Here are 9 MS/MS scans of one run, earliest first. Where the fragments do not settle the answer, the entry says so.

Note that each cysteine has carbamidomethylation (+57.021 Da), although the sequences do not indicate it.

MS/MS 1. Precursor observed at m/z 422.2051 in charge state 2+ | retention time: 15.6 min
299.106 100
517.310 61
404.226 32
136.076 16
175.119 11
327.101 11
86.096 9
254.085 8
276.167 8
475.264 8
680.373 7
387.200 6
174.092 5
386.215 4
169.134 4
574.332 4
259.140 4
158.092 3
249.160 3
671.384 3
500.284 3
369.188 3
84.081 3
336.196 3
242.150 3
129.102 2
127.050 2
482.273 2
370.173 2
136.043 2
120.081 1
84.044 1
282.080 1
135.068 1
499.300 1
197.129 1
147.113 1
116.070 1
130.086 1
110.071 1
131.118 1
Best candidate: no confident match

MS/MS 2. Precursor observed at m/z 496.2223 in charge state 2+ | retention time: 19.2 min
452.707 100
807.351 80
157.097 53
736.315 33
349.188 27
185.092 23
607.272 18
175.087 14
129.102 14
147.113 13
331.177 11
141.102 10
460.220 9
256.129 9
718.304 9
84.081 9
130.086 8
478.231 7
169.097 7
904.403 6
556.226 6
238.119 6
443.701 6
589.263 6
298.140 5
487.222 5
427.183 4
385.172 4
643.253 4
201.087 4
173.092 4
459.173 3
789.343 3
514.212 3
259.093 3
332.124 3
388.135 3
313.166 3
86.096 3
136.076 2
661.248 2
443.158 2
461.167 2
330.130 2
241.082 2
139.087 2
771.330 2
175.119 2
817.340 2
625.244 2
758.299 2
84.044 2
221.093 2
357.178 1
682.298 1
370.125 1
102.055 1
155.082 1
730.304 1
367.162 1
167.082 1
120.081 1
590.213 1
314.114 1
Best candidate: not identified

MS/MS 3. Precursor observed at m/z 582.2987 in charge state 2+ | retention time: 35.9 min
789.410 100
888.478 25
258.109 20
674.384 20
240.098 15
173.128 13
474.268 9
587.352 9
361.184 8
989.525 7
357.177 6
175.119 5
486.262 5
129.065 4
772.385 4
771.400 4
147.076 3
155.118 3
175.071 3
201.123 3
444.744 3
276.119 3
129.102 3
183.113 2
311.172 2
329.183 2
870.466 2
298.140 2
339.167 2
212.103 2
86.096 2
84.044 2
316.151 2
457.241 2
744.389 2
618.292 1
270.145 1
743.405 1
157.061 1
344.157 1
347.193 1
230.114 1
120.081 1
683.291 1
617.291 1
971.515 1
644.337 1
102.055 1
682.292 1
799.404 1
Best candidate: SSARNTRSER (prob. 0.45)
Explained peaks:
* 989.525 = y8
* 175.119 = y1
* 486.262 = y8-H2O^2
* 147.076 = a2
* 175.071 = b2
* 84.044 = immonium E-H2O
* 744.389 = y6-H2O
* 157.061 = b2-H2O
* 617.291 = b6
* 971.515 = y8-H2O
* 102.055 = immonium E

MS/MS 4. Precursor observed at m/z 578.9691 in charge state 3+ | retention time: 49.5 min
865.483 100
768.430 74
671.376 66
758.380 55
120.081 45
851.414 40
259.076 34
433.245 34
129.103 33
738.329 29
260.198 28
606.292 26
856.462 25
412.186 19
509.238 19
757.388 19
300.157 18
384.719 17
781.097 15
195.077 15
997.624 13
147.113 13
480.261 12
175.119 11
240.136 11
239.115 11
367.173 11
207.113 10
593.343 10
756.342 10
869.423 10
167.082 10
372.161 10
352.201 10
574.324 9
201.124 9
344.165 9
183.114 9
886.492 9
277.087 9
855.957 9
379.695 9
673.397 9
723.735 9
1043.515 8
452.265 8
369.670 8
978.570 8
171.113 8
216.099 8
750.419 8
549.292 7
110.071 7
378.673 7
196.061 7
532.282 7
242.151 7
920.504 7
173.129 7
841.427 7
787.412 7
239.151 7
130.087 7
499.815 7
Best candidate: not identified
Several fragments fit a peptide of similar m/z: EM(ox)IQTHLPPPAQDIK (3+, m/z 578.63): y1 147.113, y2 260.198, b2 277.087, y5 574.324, y6 671.376, y7 768.430, y8 865.483, b7 869.423

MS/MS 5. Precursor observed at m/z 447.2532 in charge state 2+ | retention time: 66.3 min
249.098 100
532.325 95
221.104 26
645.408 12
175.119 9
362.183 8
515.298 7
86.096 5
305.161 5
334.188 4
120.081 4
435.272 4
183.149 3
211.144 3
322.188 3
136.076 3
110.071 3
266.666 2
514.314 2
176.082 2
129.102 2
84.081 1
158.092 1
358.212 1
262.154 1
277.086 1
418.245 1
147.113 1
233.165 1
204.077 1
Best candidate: no confident match

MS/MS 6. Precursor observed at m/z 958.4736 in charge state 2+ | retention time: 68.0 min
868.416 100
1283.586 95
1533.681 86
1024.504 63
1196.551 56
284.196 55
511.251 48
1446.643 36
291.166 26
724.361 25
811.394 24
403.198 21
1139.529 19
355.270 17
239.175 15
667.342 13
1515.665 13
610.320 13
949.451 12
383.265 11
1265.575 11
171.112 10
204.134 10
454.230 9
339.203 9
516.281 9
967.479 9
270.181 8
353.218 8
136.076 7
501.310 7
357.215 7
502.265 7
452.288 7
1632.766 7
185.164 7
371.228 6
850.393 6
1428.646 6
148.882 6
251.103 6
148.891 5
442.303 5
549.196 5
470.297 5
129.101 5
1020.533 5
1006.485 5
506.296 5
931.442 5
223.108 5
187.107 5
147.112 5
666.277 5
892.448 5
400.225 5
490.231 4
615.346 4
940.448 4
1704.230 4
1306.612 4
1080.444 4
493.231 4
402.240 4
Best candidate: no confident match

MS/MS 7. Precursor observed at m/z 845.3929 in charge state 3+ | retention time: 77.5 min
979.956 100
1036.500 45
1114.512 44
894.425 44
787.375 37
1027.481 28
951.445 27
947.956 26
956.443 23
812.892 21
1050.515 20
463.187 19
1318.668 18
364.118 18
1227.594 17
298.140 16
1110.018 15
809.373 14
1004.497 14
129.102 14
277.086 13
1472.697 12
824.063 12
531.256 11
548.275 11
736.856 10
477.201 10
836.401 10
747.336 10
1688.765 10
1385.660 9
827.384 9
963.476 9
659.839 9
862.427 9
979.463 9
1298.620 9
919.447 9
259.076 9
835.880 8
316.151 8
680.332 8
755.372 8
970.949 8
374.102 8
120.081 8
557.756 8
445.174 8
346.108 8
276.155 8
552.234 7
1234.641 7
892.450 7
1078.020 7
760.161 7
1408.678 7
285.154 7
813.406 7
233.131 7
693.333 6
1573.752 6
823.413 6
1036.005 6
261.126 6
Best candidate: unknown

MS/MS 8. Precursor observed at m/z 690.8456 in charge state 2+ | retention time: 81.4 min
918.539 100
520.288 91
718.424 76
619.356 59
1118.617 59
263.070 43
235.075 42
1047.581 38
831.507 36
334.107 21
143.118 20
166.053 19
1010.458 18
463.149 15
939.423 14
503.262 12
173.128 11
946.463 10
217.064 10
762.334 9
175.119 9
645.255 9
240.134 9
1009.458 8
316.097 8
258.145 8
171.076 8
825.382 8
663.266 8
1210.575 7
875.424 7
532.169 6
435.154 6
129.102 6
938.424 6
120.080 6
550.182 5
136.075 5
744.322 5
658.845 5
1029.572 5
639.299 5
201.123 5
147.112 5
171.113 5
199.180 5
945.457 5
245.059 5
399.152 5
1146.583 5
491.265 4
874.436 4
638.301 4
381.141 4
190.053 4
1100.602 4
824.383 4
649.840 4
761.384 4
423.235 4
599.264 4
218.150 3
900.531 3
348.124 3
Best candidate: none found

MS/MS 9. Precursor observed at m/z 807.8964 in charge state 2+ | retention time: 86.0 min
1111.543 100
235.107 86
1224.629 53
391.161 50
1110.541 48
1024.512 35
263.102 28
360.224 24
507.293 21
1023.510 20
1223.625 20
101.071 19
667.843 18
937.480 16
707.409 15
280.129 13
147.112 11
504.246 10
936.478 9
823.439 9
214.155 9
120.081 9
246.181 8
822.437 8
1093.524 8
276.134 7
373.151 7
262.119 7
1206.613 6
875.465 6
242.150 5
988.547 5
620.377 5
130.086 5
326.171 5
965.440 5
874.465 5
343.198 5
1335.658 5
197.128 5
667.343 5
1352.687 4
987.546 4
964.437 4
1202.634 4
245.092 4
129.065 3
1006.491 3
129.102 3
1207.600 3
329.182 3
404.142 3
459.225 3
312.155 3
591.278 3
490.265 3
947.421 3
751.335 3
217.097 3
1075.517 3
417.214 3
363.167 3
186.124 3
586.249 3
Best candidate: no confident match
Several fragments fit a peptide of similar m/z: DFQLSSNDSLFNVK (2+, m/z 807.40): y1 147.112, y2 246.181, b2 263.102, y3 360.224, b3 391.161, b4 504.246, y4 507.293, b5 591.278, y5 620.377, y6 707.409, y7 822.437, y8 936.478, y9 1023.510, y10 1110.541, y11 1223.625

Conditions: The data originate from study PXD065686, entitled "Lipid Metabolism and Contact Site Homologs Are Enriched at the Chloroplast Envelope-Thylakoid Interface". Origin (species): Lathyrus oleraceus. Sample details: material: chloroplast membrane fraction; extract: sucrose gradient membrane fraction, in-gel tryptic digest. Digestion of the proteins employed trypsin. The peptides were measured on Orbitrap Eclipse.